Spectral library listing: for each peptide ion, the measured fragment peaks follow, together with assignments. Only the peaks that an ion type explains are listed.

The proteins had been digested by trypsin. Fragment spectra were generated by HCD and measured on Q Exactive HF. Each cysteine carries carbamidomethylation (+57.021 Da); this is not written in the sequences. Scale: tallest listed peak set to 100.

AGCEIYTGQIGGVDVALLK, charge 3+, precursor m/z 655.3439
136.08 ... 32 (immonium Y)
143.12 ... 4 (int(IG-CO))
147.11 ... 7 (y1)
159.08 ... 3 (int(TG))
171.11 ... 3 (int(IG))
185.13 ... 4 (int(AL))
186.09 ... 17 (int(GQ))
218.06 ... 5 (int(GC))
228.13 ... 3 (int(IGG))
260.20 ... 7 (y2)
265.12 ... 7 (int(YT))
277.16 ... 5 (int(IY))
287.14 ... 7 (int(TGQ))
289.10 ... 13 (b3)
290.08 ... 6 (int(CE))
329.14 ... 5 (int(GGVD))
347.10 ... 6 (int(GCE))
399.22 ... 8 (int(DVAL))
403.16 ... 5 (int(CEI))
418.14 ... 17 (b4)
444.32 ... 19 (y4)
503.23 ... 8 (a5)
531.22 ... 17 (b5)
543.39 ... 7 (y5)
658.41 ... 21 (y6)
814.51 ... 25 (y8)
871.53 ... 100 (y9)
984.61 ... 23 (y10)
Conf.: 99%

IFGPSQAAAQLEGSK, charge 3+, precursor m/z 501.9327
120.08 ... 100 (immonium F)
129.10 ... 36 (y1-H2O)
130.09 ... 23 (y1-NH3)
147.11 ... 24 (y1)
233.16 ... 24 (a2)
261.16 ... 6 (b2)
291.17 ... 10 (y3)
420.21 ... 9 (y4)
533.29 ... 20 (y5)
644.32 ... 18 (y6-NH3)
661.35 ... 7 (y6)
732.38 ... 30 (y7)
874.45 ... 9 (y9)
985.49 ... 7 (y10-NH3)
Conf.: 99%

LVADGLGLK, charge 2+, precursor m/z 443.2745
72.08 ... 43 (immonium V)
84.08 ... 6 (immonium K-NH3)
86.10 ... 100 (immonium L/I)
129.10 ... 11 (y1-H2O)
130.09 ... 4 (y1-NH3)
143.12 ... 4 (int(VA-CO))
147.11 ... 9 (y1)
171.11 ... 4 (int(VA))
185.16 ... 67 (a2)
213.16 ... 15 (b2)
228.13 ... 2 (int(GLG))
244.09 ... 4 (int(ADG))
260.20 ... 5 (y2)
317.22 ... 12 (y3)
343.16 ... 2 (int(VADG))
430.30 ... 2 (y4)
487.33 ... 11 (y5)
602.35 ... 5 (y6)
673.39 ... 25 (y7)
772.45 ... 3 (y8)
Conf.: 99%

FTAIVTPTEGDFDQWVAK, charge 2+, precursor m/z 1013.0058
147.11 ... 8 (y1)
157.13 ... 8 (int(AI-CO))
159.09 ... 5 (immonium W)
185.13 ... 5 (int(AI))
199.11 ... 14 (int(TP))
201.12 ... 13 (y2-NH3)
218.15 ... 7 (y2)
221.13 ... 8 (a2)
231.11 ... 61 (b2-H2O)
249.12 ... 15 (b2)
268.17 ... 6 (int(TAI-H2O))
286.18 ... 17 (int(TAI))
302.15 ... 92 (b3-H2O)
317.22 ... 7 (y3)
320.16 ... 40 (b3)
385.25 ... 6 (int(TAIV))
405.25 ... 37 (a4)
433.25 ... 31 (b4)
503.30 ... 7 (y4)
504.32 ... 5 (a5)
532.32 ... 5 (b5)
614.33 ... 7 (y5-NH3)
631.36 ... 24 (y5)
696.83 ... 8 (y12++)
746.38 ... 8 (y6)
893.45 ... 23 (y7)
1065.50 ... 16 (y9)
1194.54 ... 6 (y10)
1277.57 ... 7 (y11-H2O)
1374.62 ... 14 (y12-H2O)
1392.64 ... 100 (y12)
1493.69 ... 50 (y13)
1592.76 ... 19 (y14)
1593.78 ... 29 (y14 isotope)
Conf.: 99%

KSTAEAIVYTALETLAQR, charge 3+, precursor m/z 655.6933
136.08 ... 30 (immonium Y)
175.12 ... 18 (y1)
374.21 ... 38 (y3)
487.30 ... 17 (y4)
588.35 ... 49 (y5)
701.38 ... 28 (b7)
717.39 ... 100 (y6)
800.45 ... 53 (b8)
830.47 ... 70 (y7)
1002.56 ... 20 (y9)
1046.54 ... 26 (b10-H2O)
Conf.: 99%

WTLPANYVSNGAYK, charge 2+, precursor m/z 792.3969
129.10 ... 15 (y1-H2O)
136.08 ... 53 (immonium Y)
141.10 ... 11 (int(PA-CO))
147.11 ... 9 (y1)
159.09 ... 25 (immonium W)
169.10 ... 14 (int(PA))
260.14 ... 16 (a2)
270.12 ... 93 (b2-H2O)
283.14 ... 23 (int(PAN))
288.13 ... 39 (b2)
310.18 ... 12 (y2)
383.21 ... 30 (b3-H2O)
438.24 ... 9 (y4)
446.20 ... 17 (int(PANY))
545.27 ... 10 (int(PANYV))
552.28 ... 12 (y5)
592.29 ... 40 (y11++)
639.31 ... 53 (y6)
648.83 ... 10 (y12++)
738.38 ... 30 (y7)
901.44 ... 25 (y8)
998.46 ... 9 (y9-NH3)
1015.48 ... 28 (y9)
1086.52 ... 25 (y10)
1166.55 ... 14 (y11-NH3)
1183.57 ... 100 (y11)
1296.66 ... 12 (y12)
Conf.: 99%